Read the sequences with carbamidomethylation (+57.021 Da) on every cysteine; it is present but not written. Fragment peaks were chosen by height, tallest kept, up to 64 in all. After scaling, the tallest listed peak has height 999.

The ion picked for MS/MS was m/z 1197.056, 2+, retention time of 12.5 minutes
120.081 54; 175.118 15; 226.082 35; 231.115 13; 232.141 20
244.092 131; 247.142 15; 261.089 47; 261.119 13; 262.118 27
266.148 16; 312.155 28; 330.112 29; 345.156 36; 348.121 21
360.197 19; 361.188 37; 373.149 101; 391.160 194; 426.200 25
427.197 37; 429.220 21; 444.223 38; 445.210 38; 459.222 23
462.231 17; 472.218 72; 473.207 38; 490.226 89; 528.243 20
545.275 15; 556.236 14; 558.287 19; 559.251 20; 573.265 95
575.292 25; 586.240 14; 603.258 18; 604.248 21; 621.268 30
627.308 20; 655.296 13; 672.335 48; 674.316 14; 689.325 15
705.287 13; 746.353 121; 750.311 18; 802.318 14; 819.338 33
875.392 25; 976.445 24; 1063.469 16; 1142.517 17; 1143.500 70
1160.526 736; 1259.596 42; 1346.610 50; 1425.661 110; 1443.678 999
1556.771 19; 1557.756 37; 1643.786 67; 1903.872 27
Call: ENFVMESLPSVPSTEGNSQQGR
How sure: very high
Modifications: none; Formula: C99H157N29O38S; Calculated monoisotopic mass: 2392.0965 Da; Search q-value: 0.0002
Peak annotations:
* 175.118 = y1
* 232.141 = y2
* 360.197 = y3
* 575.292 = y5
* 689.325 = y6
* 746.353 = y7
* 875.392 = y8
* 976.445 = y9
* 1063.469 = y10
* 1160.526 = y11
* 1259.596 = y12
* 1346.610 = y13
* 1443.678 = y14
* 1556.771 = y15
* 1643.786 = y16
* 1903.872 = y18
* 244.092 = b2
* 391.160 = b3
* 490.226 = b4
* 621.268 = b5
* 750.311 = b6
* 1142.517 = y11-18
* 1143.500 = y11-17
* 1425.661 = y14-18
* 226.082 = b2-18
* 373.149 = b3-18
* 472.218 = b4-18
* 473.207 = b4-17
* 603.258 = b5-18
* 604.248 = b5-17
* 819.338 = b7-18
* 462.231 = a4
* 231.115 = internal-VM
* 247.142 = internal-FV
* 261.089 = internal-ME
* 262.118 = internal-NF
* 330.112 = internal-MES-18
* 348.121 = internal-MES
* 361.188 = internal-NFV
* 120.081 = imm. F

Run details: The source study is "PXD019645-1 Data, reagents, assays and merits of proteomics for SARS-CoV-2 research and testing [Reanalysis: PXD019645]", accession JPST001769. Cell line proteomes, likely fractionated for deep coverage and in part stable isotope labelled; LC-MS/MS on Orbitrap Fusion Lumos; reprocessed with MaxQuant. Proteolysis: trypsin. MS instrument: Orbitrap Fusion Lumos.